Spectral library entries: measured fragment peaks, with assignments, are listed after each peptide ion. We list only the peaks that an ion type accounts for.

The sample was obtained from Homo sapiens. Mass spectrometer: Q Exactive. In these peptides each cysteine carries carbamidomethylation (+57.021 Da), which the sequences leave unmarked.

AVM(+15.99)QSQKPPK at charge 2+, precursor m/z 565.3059
84.08	20	immonium K-NH3
101.07	8	immonium Q
129.10	22	y1-H2O
143.12	59	a2
147.11	9	y1
171.11	45	b2
244.17	19	y2
276.10	17	internal M(+15.99)Q
318.15	16	b3
323.21	6	y3-H2O
341.22	100	y3
344.19	6	internal SQK
363.13	6	internal M(+15.99)QS
448.25	24	y8-CH4SO²⁺
471.74	7	y8-NH3²⁺
480.25	44	y8²⁺
533.31	47	precursor-CH4SO²⁺
597.37	8	y5
661.30	6	b6
684.40	25	y6
812.46	22	y7
886.44	7	b8
895.49	10	y8-CH4SO
Conf.: confident, 99%